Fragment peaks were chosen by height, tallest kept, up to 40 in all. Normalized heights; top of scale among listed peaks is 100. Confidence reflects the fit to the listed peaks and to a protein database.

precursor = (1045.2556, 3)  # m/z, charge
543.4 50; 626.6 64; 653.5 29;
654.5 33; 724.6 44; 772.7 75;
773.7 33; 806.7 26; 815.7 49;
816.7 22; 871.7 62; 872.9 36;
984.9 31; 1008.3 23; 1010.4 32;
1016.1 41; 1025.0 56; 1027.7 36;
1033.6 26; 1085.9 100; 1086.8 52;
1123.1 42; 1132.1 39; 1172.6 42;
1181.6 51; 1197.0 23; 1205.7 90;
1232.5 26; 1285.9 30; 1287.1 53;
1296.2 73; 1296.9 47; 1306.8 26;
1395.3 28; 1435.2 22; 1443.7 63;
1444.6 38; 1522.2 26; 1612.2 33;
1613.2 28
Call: AKQPDLAPGLTTIGASPTQ(+0.98)TVTLVTQPVVTK
How sure: 0.80
Alternatives: none
Identified fragments: 543.4: y5; 653.5: b6; 724.6: b7; 772.7: y7; 773.7: y7 13C; 871.7: y8; 872.9: y8 13C; 984.9: y9; 1085.9: y10; 1086.8: y10 13C; 1132.1: b23^2+; 1181.6: b24^2+; 1197.0: y24-H2O^2+; 1205.7: y24^2+; 1232.5: b25^2+ or y25-H2O^2+; 1285.9: y12; 1296.2: b26^2+; 1306.8: b13; 1435.2: b29-H2O^2+ or b15; 1522.2: b16

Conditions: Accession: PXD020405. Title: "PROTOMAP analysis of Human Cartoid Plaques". The sample derives from Homo sapiens. 100 µg protein extract separated on 10% SDS-PAGE; each lane cut into 22 bands, in-gel trypsin digestion; label-free LC-MS/MS on LTQ or LTQ Orbitrap Velos. Proteolysis: trypsin. The peptide ions were fragmented by CID. Fragment tolerance: 0.5 m/z.